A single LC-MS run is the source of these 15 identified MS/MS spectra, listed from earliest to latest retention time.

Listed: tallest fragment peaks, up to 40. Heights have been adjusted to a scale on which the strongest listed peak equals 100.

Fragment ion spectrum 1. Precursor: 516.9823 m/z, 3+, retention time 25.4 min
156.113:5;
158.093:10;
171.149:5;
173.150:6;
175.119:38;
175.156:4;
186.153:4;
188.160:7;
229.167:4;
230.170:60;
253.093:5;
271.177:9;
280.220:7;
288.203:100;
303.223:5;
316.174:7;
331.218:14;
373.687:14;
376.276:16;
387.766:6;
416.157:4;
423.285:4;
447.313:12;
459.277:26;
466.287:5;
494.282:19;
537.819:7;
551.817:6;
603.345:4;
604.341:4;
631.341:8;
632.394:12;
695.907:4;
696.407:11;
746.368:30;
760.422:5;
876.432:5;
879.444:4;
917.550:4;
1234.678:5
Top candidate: [TMT6plex]-K[TMT6plex]NTDNAAK[TMT6plex]
How sure: probable
Runners-up: none close
Annotated peaks: y1+ 376.276 | y2+ 447.313 | y4+ 632.394 | b4+ 917.550 | b4++ 459.277 | b6++ 551.817 | tag ion 230.170

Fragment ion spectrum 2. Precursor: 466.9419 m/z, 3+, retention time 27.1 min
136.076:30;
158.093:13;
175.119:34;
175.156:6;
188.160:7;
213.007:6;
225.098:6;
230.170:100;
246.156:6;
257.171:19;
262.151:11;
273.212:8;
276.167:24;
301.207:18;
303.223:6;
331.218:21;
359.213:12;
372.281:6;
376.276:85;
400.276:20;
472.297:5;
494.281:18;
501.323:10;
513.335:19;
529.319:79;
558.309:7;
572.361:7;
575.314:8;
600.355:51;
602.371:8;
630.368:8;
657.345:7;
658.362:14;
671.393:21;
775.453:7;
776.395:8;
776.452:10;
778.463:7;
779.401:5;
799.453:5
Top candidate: [TMT6plex]-AVEAAQSHK[TMT6plex]
How sure: confident
Runners-up: none close
Annotated peaks: y1+ 376.276 | y2+ 513.335 | y2++ 257.171 | b1+ 301.207 | b2+ 400.276 | b3+ 529.319 | b4+ 600.355 | b5+ 671.393 | b6+ 799.453 | a1+ 273.212 | a2+ 372.281 | a3+ 501.323 | a4+ 572.361 | internal SH 225.098 | tag ion 230.170

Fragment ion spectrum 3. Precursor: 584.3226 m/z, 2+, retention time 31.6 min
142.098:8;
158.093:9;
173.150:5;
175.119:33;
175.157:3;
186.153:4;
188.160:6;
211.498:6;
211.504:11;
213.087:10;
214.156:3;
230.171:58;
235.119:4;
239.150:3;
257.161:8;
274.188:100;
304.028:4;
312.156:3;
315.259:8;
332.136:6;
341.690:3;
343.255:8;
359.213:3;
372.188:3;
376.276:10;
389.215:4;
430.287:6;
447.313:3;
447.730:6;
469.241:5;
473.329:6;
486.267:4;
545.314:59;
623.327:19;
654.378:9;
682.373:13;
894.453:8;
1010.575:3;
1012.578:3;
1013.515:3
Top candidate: [TMT6plex]-LSDHPDVR
How sure: confident
Runners-up: none close
Annotated peaks: y1+ 175.119 | y2+ 274.188 | y3+ 389.215 | y4+ 486.267 | y5+ 623.327 | b1+ 343.255 | b2+ 430.287 | b3+ 545.314 | b4+ 682.373 | b4++ 341.690 | b6+ 894.453 | b6++ 447.730 | y1-NH3+ 158.093 | y2-NH3+ 257.161 | y3-NH3+ 372.188 | y4-NH3+ 469.241 | a1+ 315.259 | a4+ 654.378 | internal PD 213.087 | internal HP 235.119 | internal PDV 312.156 | tag ion 230.171

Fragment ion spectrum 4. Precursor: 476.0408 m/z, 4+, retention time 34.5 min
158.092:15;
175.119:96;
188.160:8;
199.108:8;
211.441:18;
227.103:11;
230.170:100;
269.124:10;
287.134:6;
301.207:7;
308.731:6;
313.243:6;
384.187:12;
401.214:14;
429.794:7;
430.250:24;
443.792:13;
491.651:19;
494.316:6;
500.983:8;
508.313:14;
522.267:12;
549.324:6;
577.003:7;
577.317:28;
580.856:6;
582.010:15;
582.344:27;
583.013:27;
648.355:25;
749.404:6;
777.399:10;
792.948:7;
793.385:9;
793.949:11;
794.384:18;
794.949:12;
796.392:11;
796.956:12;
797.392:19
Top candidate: [TMT6plex]-GK[TMT6plex]LEEQK[TMT6plex]PER
How sure: probable
Runners-up: none close
Annotated peaks: y1+ 175.119 | y3+ 401.214 | b4++ 443.792 | b5++ 508.313 | b7+++ 500.983 | y1-NH3+ 158.092 | y2-NH3+ 287.134 | y3-NH3+ 384.187 | tag ion 230.170

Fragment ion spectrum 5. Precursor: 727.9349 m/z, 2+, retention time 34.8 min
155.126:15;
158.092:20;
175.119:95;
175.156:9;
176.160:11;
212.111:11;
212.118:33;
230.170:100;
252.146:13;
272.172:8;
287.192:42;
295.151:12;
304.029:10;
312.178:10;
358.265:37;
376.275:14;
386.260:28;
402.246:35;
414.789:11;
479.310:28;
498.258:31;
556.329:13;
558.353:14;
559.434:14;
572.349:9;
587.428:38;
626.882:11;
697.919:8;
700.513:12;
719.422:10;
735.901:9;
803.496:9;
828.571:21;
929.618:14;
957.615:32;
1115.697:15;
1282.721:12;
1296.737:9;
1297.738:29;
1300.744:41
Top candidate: [TMT6plex]-K[TMT6plex]IQEWHR
How sure: confident
Runners-up: none close
Annotated peaks: y1+ 175.119 | y2+ 312.178 | y3+ 498.258 | b1+ 587.428 | b2+ 700.513 | b3+ 828.571 | b4+ 957.615 | b4++ 479.310 | b5++ 572.349 | y1-NH3+ 158.092 | y2-NH3+ 295.151 | a1+ 559.434 | a4+ 929.618 | precursor-NH3++ 719.422 | tag ion 230.170

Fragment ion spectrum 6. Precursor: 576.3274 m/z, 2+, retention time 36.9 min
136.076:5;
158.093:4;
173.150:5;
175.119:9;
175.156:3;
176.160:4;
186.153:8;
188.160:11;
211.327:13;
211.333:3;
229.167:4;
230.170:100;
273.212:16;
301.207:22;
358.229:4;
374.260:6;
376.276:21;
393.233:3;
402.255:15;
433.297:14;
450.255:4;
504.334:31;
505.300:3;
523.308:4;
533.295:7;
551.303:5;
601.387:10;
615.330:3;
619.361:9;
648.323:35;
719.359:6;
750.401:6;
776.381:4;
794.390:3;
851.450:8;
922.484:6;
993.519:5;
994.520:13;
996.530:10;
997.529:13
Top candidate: [TMT6plex]-ATMDAGK[TMT6plex]
How sure: confident
Runners-up: none close
Annotated peaks: y1+ 376.276 | y2+ 433.297 | y3+ 504.334 | y4+ 619.361 | y5+ 750.401 | y6+ 851.450 | b1+ 301.207 | b2+ 402.255 | b3+ 533.295 | b4+ 648.323 | b5+ 719.359 | b6+ 776.381 | a1+ 273.212 | a2+ 374.260 | a3+ 505.300 | tag ion 230.170

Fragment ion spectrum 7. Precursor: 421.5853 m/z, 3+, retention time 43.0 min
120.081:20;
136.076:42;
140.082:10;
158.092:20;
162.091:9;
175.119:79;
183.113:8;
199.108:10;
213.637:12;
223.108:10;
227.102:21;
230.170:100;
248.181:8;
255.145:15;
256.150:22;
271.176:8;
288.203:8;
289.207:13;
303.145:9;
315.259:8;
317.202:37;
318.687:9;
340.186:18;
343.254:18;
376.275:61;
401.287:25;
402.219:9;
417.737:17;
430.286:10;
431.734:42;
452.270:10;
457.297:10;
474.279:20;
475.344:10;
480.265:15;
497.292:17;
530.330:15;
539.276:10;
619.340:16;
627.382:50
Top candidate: [TMT6plex]-SYRPELIR
How sure: confident
Runners-up: none close
Annotated peaks: y1+ 175.119 | y2+ 288.203 | y3+ 401.287 | y4+ 530.330 | y5+ 627.382 | b1+ 317.202 | b2+ 480.265 | b3++ 318.687 | b5++ 431.734 | y1-NH3+ 158.092 | y2-NH3+ 271.176 | b3-NH3+ 619.340 | a1+ 289.207 | a2+ 452.270 | internal PE-CO 199.108 | internal PE 227.102 | internal PEL 340.186 | immonium Y 136.076 | tag ion 230.170

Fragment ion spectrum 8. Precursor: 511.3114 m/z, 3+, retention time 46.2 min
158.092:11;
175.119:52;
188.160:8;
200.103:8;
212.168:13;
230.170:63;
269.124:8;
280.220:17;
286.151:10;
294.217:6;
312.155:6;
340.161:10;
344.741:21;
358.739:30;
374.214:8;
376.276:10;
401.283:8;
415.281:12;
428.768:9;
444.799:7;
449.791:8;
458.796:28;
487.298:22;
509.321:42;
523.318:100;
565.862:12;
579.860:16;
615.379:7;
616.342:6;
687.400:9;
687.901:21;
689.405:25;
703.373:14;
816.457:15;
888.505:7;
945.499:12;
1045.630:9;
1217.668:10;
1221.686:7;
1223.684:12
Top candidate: [TMT6plex]-K[TMT6plex]ELSEIAQR
How sure: confident
Runners-up: none close
Annotated peaks: y1+ 175.119 | y3+ 374.214 | y4+ 487.298 | y5+ 616.342 | y6+ 703.373 | y7+ 816.457 | y8+ 945.499 | b1++ 294.217 | b2++ 358.739 | b3++ 415.281 | b4++ 458.796 | b5+ 1045.630 | b5++ 523.318 | b6++ 579.860 | b7++ 615.379 | y1-NH3+ 158.092 | y2-NH3+ 286.151 | b4-H2O++ 449.791 | internal AQ 200.103 | tag ion 230.170

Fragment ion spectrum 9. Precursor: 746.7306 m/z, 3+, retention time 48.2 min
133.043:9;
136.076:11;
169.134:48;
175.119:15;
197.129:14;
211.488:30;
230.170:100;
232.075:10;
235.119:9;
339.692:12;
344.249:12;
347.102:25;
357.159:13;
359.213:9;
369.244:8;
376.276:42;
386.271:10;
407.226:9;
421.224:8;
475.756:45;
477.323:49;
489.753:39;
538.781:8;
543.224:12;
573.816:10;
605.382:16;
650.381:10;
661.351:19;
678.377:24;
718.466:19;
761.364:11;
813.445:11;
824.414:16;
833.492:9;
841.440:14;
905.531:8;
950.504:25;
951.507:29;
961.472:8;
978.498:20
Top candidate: [TMT6plex]-RYEYHPVC[Carbamidomethyl]ADLQTK[TMT6plex]
How sure: confident
Runners-up: none close
Annotated peaks: y1+ 376.276 | y2+ 477.323 | y3+ 605.382 | y4+ 718.466 | y5+ 833.492 | b1+ 386.271 | b3+ 678.377 | b3++ 339.692 | b4+ 841.440 | b4++ 421.224 | b5+ 978.498 | b5++ 489.753 | b3-NH3+ 661.351 | b4-NH3+ 824.414 | b5-NH3+ 961.472 | a3+ 650.381 | a4+ 813.445 | a5+ 950.504 | internal PV-CO 169.134 | internal PV 197.129 | internal C[Carbamidomethyl]A 232.075 | internal HP 235.119 | internal C[Carbamidomethyl]AD 347.102 | internal PVC[Carbamidomethyl] 357.159 | internal PVC[Carbamidomethyl]AD 543.224 | immonium C(cam) 133.043 | immonium Y 136.076 | tag ion 230.170 | a5+ 13C 951.507

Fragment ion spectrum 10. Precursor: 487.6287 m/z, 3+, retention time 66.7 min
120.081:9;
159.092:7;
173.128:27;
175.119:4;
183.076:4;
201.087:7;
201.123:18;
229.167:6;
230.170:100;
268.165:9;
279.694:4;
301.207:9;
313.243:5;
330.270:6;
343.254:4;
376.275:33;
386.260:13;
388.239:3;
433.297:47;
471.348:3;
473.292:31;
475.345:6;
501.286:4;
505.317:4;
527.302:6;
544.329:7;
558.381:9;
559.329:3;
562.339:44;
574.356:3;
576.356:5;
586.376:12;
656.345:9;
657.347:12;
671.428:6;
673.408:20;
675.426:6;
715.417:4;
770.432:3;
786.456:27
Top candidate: [Acetyl]-ASLK[TMT6plex]DLEGK[TMT6plex]
How sure: confident
Runners-up: none close
Annotated peaks: y1+ 376.275 | y2+ 433.297 | y3+ 562.339 | y4+ 675.426 | y6++ 574.356 | b2+ 201.087 | b4+ 671.428 | b5+ 786.456 | y3-H2O+ 544.329 | b2-H2O+ 183.076 | internal SLK[TMT6plex] 558.381 | internal LK[TMT6plex]D 586.376 | internal SLK[TMT6plex]D 673.408 | internal K[TMT6plex]DLE 715.417 | tag ion 230.170

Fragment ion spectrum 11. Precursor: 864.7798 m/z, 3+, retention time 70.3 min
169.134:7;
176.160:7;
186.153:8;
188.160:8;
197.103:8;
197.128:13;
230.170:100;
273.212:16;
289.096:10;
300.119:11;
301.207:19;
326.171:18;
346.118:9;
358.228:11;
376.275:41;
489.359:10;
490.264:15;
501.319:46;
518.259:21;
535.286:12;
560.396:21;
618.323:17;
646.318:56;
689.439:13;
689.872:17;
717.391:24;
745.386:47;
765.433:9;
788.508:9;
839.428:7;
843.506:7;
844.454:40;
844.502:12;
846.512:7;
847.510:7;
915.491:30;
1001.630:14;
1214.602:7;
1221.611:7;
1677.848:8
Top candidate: [TMT6plex]-AGC[Carbamidomethyl]QVVAPSDMMDGRVEAIK[TMT6plex]
How sure: confident
Runners-up: none close
Annotated peaks: y1+ 376.275 | y2+ 489.359 | y3+ 560.396 | y4+ 689.439 | y5+ 788.508 | y7+ 1001.630 | y7++ 501.319 | y10++ 689.872 | y13+ 1677.848 | y13++ 839.428 | b1+ 301.207 | b2+ 358.228 | b3+ 518.259 | b4+ 646.318 | b5+ 745.386 | b6+ 844.454 | b7+ 915.491 | b10+ 1214.602 | a1+ 273.212 | a3+ 490.264 | a4+ 618.323 | a5+ 717.391 | internal C[Carbamidomethyl]Q 289.096 | internal PSD 300.119 | internal GC[Carbamidomethyl]Q 346.118 | tag ion 230.170

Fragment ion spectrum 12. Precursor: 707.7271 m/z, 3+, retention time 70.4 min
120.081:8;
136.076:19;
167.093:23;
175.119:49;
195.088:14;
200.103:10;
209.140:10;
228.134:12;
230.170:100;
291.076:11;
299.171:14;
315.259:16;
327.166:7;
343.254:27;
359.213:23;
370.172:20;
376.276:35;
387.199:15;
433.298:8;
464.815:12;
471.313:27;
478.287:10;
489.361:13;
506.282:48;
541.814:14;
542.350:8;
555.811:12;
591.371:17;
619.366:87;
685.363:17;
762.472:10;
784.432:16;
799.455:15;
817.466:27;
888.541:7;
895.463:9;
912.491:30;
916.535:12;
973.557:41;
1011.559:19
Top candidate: [TMT6plex]-EFLPTVGHVQVAQVPDR
How sure: confident
Runners-up: none close
Annotated peaks: y1+ 175.119 | y3+ 387.199 | y6+ 685.363 | y7+ 784.432 | y8+ 912.491 | y9+ 1011.559 | b1+ 359.213 | b2+ 506.282 | b3+ 619.366 | b5+ 817.466 | b6+ 916.535 | b7+ 973.557 | b8++ 555.811 | y3-NH3+ 370.172 | y8-NH3+ 895.463 | b5-H2O+ 799.455 | a2+ 478.287 | a3+ 591.371 | a6+ 888.541 | internal GH-CO 167.093 | internal GH 195.088 | internal AQ 200.103 | internal VQ 228.134 | internal QVA 299.171 | immonium F 120.081 | tag ion 230.170

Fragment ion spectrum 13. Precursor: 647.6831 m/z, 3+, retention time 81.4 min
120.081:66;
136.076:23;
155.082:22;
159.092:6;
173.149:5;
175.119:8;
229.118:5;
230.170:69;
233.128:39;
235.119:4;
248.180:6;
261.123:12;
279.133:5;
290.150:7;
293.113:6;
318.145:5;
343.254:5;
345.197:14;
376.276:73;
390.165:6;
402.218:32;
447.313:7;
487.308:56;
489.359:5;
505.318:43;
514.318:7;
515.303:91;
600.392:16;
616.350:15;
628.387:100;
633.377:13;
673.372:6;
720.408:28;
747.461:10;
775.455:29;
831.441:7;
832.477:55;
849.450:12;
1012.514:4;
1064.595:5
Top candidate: [TMT6plex]-DGLLFGPYESQEK[TMT6plex]
How sure: confident
Runners-up: none close
Annotated peaks: y1+ 376.276 | y2+ 505.318 | y3+ 633.377 | y4+ 720.408 | y5+ 849.450 | y6+ 1012.514 | b1+ 345.197 | b2+ 402.218 | b3+ 515.303 | b4+ 628.387 | b5+ 775.455 | b6+ 832.477 | y3-NH3+ 616.350 | y5-H2O+ 831.441 | a3+ 487.308 | a4+ 600.392 | a5+ 747.461 | internal GP 155.082 | internal PY-CO 233.128 | internal PY 261.123 | internal YE 293.113 | internal GPY 318.145 | internal PYE 390.165 | immonium F 120.081 | immonium Y 136.076 | tag ion 230.170

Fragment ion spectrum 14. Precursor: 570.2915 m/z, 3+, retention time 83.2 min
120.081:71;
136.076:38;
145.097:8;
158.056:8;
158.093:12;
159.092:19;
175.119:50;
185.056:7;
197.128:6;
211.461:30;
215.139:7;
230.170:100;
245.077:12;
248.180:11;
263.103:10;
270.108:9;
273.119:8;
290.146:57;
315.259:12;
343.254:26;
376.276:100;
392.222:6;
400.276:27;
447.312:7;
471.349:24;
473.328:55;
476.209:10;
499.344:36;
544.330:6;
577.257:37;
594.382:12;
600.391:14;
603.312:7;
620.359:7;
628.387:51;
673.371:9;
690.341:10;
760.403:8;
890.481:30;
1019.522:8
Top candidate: [TMT6plex]-LGVEFDEITADDR
How sure: confident
Runners-up: none close
Annotated peaks: y1+ 175.119 | y2+ 290.146 | y4+ 476.209 | y5+ 577.257 | y6+ 690.341 | b1+ 343.254 | b2+ 400.276 | b3+ 499.344 | b4+ 628.387 | b6+ 890.481 | b7+ 1019.522 | y1-NH3+ 158.093 | y2-NH3+ 273.119 | a1+ 315.259 | a3+ 471.349 | a4+ 600.391 | internal IT-H2O 197.128 | internal IT 215.139 | internal DE 245.077 | internal FD 263.103 | immonium F 120.081 | tag ion 230.170

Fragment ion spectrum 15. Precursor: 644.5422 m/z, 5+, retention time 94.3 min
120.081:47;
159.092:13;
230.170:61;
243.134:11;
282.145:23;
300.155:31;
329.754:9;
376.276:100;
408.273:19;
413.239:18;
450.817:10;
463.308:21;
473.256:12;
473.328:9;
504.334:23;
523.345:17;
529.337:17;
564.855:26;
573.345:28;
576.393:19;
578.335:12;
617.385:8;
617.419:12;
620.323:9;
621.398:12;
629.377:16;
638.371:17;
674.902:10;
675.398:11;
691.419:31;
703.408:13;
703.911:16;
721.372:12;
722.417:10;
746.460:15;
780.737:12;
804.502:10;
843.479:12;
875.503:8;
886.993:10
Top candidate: [TMT6plex]-AVEEK[TMT6plex]IEWLESHQDADIEDFK[TMT6plex]
How sure: probable
Runners-up: none close
Annotated peaks: y1+ 376.276 | y2+ 523.345 | y3+ 638.371 | b6++ 564.855 | b7++ 629.377 | b8++ 722.417 | b10++ 843.479 | b11++ 886.993 | internal ADI 300.155 | immonium F 120.081 | immonium W 159.092 | tag ion 230.170

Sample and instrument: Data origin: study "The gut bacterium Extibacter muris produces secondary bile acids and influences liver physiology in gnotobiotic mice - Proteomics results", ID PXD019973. The sample originates from Mus musculus. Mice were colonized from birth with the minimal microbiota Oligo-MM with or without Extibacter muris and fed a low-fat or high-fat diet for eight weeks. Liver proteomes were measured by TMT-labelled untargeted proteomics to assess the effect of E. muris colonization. Sample details: material: liver. Digestion: trypsin. The data come from Q Exactive HF.